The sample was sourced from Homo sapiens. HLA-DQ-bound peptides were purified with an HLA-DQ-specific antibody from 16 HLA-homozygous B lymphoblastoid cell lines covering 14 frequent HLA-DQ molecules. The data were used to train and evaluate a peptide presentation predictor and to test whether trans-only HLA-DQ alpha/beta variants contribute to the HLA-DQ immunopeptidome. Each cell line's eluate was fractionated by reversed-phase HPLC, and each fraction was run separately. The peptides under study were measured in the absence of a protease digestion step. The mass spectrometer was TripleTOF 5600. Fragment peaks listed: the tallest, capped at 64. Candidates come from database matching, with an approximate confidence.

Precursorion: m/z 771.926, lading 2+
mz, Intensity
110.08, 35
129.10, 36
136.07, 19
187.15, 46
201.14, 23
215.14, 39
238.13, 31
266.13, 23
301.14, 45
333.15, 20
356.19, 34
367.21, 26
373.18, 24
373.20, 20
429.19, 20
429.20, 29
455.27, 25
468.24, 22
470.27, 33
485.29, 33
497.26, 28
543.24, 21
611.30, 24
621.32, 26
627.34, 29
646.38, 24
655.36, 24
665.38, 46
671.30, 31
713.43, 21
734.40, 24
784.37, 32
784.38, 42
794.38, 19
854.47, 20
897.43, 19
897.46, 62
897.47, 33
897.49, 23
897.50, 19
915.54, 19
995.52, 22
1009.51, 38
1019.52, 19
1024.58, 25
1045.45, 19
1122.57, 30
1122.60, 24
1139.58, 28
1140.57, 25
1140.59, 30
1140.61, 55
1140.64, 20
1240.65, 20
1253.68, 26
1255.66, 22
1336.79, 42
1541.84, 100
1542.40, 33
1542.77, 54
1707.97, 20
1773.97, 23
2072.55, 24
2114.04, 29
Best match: INQYHQLKDITLG
Conf.: 99%
Theoretical neutral mass: 1541.8202 Da
Share of listed intensity explained: 17%
Backbone bonds with an ion: 7 of 12
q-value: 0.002
Source protein: Mucolipin-2 (MCOLN2, Q8IZK6)
Taxon: Homo sapiens
Measured neutral mass: 1541.837 Da
Peak annotations:
mz,ion
646.38,y6+
1024.58,y9+ +HQL
356.19,b3+ +INQ
784.37,b6+ +YHQ
897.46,b7+ +L
1140.57,b9+ +KD
1253.68,b10+ +I
627.34,b10++
734.40,b12++ +TL
1122.57,b9-H2O+
136.07,immonium Y